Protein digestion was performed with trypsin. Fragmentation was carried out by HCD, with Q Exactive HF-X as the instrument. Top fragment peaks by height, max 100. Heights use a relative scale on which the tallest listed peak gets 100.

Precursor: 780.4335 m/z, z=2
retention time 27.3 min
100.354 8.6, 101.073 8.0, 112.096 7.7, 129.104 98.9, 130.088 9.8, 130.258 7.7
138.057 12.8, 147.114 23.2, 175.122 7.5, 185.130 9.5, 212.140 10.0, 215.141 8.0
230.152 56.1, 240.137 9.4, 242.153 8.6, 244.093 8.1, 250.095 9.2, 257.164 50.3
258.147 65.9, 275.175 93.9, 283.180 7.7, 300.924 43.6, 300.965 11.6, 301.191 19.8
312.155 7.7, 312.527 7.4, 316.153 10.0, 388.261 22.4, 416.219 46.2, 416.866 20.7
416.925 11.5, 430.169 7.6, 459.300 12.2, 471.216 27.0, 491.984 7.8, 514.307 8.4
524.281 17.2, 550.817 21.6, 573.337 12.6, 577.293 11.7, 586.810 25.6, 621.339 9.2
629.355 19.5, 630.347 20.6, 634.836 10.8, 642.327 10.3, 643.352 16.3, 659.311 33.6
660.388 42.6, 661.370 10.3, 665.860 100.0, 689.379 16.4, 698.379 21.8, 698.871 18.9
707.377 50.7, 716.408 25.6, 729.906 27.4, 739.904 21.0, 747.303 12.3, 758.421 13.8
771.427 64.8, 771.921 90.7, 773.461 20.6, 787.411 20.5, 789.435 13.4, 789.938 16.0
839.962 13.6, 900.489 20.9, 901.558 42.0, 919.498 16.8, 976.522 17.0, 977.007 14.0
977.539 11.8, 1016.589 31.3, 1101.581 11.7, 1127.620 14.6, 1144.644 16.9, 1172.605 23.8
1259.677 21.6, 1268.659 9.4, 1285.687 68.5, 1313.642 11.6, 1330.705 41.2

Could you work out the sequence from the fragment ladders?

The 2+ precursor at m/z 780.4335 corresponds to a neutral mass of 1558.852 Da.

y ladder from the C-terminus, baseline water + proton = 19.018:
y1 147.114: +128.096 = K
y2 275.175: +128.061 = Q
y3 388.261: +113.086 = L/I
y4 459.300: +71.039 = A
y5 573.337: +114.037 = N
y7 773.461: +200.124 = a gap that could be L/I + S, or T + V
y8 901.558: +128.097 = K
y9 1016.589: +115.031 = D
y10 1144.644: +128.055 = Q
y11 1259.677: +115.033 = D
y12 1330.705: +71.028 = A
Last y ion to MH+: 229.15 = a gap that could be K + T

From a start of one proton (1.007), the b ions read from the N-terminal end:
b2 230.152: +229.145 = a gap that could be K + T
b3 301.191: +71.039 = A
b4 416.219: +115.028 = D
b6 659.311: +243.092 = a gap that could be D + Q, or E + N, or G + W
b7 787.411: +128.100 = K
b8 900.489: +113.078 = L/I
b10 1101.581: +201.092 = a gap that could be N + S
b11 1172.605: +71.024 = A
b12 1285.687: +113.082 = L/I
What remains between the final b ion and the whole peptide (MH+, less water)? 256.16 = a gap that could be K + Q

Between the cleavages of b 900.489 and y 573.337, by the precursor mass: 87.04 = S

Sequence with mass gaps: [gap 229.145]ADQDKLSNALQK. Mass does not tell L from I, so L stands for either.

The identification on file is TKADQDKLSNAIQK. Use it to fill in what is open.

229.145 Da is TK, whose residues add up to 229.143.
Its calculated mass is 1558.831 Da, and the precursor gives 1558.852.

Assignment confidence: 99%
Peak identities: 147.114 [y1]; 275.175 [y2]; 388.261 [y3]; 459.300 [y4]; 573.337 [y5]; 773.461 [y7]; 901.558 [y8]; 1016.589 [y9]; 1144.644 [y10]; 1259.677 [y11]; 630.347 [y11 2+]; 1330.705 [y12]; 665.860 [y12 2+]; 729.906 [y13 2+]; 230.152 [b2]; 301.191 [b3]; 416.219 [b4]; 659.311 [b6]; 787.411 [b7]; 900.489 [b8]; 1101.581 [b10]; 1172.605 [b11]; 586.810 [b11 2+]; 1285.687 [b12]; 643.352 [b12 2+]; 707.377 [b13 2+]; 129.104 [y1-H2O]; 130.088 [y1-NH3]; 257.164 [y2-H2O]; 258.147 [y2-NH3]; 1127.620 [y10-NH3]; 621.339 [y11-H2O 2+]; 212.140 [b2-H2O]; 283.180 [b3-H2O]; 1268.659 [b12-NH3]; 634.836 [b12-NH3 2+]; 698.379 [b13-H2O 2+]; 698.871 [b13-NH3 2+]; 771.427 [precursor-H2O 2+]; 771.921 [precursor-NH3 2+]; 185.130 [AI internal]; 242.153 [IQ internal]; 101.073 [imm Q]